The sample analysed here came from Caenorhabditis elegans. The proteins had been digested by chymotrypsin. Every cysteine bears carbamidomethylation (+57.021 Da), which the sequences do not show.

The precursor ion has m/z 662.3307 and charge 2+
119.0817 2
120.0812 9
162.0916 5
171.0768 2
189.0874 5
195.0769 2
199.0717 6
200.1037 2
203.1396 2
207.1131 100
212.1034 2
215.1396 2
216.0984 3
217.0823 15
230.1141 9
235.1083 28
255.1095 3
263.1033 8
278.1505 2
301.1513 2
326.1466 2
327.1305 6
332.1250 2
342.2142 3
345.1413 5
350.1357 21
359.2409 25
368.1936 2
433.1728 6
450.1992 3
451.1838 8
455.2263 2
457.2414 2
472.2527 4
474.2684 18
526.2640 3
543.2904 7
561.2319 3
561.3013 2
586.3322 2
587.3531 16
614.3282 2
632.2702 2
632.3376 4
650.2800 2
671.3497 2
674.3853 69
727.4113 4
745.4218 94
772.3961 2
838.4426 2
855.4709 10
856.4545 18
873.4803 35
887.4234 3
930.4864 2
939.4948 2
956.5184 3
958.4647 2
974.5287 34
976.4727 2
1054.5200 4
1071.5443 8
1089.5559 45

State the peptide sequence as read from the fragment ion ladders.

At charge 2+, a precursor m/z of 662.3307 gives a neutral mass of 1322.647 Da.

Start at 19.018 (water plus a proton) and follow the y series from the C-terminus:
y2 203.1396: +184.1218 = possibly A + L/I (order not shown)
y3 359.2409: +156.1013 = R
y4 474.2684: +115.0275 = D
y5 587.3531: +113.0847 = L/I
y6 674.3853: +87.0322 = S
y7 745.4218: +71.0365 = A
y8 873.4803: +128.0585 = Q
y9 974.5287: +101.0484 = T
y10 1089.5559: +115.0272 = D
Difference between MH+ and the last y ion: 234.10 = possibly A + Y, or F + S, or H + P (order not shown)

b series, N-terminal residue first, counted from a proton (1.007):
b2 235.1083: +234.1010 = possibly A + Y, or F + S, or H + P (order not shown)
b3 350.1357: +115.0274 = D
b4 451.1838: +101.0481 = T
b6 650.2800: +199.0962 = possibly A + Q (order not shown)

These singly charged ions give only part of the sequence: <234.1010>DTQASLDR<184.1218>. Mass does not tell L from I, so L stands for either.

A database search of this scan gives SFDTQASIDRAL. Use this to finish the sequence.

SF weighs 234.100, for the gap of 234.1010.
AL weighs 184.121, for the gap of 184.1218.
Whole peptide: calculated 1322.647 Da, measured 1322.647.

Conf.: almost certain, 99%
Identified fragments: 203.14 is y2+; 359.24 is y3+; 474.27 is y4+; 587.35 is y5+; 674.39 is y6+; 745.42 is y7+; 873.48 is y8+; 974.53 is y9+; 1089.56 is y10+; 235.11 is b2+; 350.14 is b3+; 451.18 is b4+; 650.28 is b6+; 342.21 is y3-NH3+; 457.24 is y4-NH3+; 727.41 is y7-H2O+; 855.47 is y8-H2O+; 856.45 is y8-NH3+; 956.52 is y9-H2O+; 1071.54 is y10-H2O+; 332.13 is b3-H2O+; 433.17 is b4-H2O+; 561.23 is b5-H2O+; 632.27 is b6-H2O+; 207.11 is a2+; 189.09 is internal DT-CO; 199.07 is internal DT-H2O; 200.10 is internal QA; 212.10 is internal TQ-H2O; 217.08 is internal DT; 230.11 is internal TQ; 263.10 is internal FD; 301.15 is internal TQA; 327.13 is internal DTQ-H2O; 345.14 is internal DTQ; 472.25 is internal SIDR; 120.08 is imm. F